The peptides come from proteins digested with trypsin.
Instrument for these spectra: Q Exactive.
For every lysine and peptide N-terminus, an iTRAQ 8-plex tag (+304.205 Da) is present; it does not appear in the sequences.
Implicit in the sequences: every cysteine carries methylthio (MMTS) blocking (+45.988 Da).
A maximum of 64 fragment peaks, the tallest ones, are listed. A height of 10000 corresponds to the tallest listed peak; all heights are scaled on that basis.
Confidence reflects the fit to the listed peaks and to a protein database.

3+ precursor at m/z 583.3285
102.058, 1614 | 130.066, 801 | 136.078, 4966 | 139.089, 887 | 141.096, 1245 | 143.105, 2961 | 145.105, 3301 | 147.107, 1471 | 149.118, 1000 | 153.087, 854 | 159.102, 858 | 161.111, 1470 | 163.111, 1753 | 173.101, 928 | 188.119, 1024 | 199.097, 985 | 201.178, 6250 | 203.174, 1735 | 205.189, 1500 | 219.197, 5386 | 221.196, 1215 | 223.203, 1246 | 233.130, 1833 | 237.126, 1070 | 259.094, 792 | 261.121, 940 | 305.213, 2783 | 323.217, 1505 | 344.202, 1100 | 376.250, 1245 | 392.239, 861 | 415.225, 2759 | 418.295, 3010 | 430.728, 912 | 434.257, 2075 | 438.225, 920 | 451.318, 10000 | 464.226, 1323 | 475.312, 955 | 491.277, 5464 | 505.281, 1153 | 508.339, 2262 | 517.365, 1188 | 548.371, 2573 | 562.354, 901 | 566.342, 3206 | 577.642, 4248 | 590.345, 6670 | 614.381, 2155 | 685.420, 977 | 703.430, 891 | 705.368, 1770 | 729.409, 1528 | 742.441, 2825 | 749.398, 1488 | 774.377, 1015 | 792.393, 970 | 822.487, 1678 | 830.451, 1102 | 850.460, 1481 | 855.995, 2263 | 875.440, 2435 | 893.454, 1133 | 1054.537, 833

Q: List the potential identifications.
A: EAAESTLGAYK [99%]

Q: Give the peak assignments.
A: Y immonium at 136.078, cleaved tag at 305.213, b1 at 434.257, y1 at 451.318, y2 at 614.381, y3 at 685.420, b4 at 705.368, y4 at 742.441, b6-H2O at 875.440, b6 at 893.454
Probably co-isolated: ADVPYATYDK (3+, m/z 584.32): b2 at 491.277, y2 at 566.342, b3 at 590.345, y3 at 729.409, y4 at 830.451, b5 at 850.460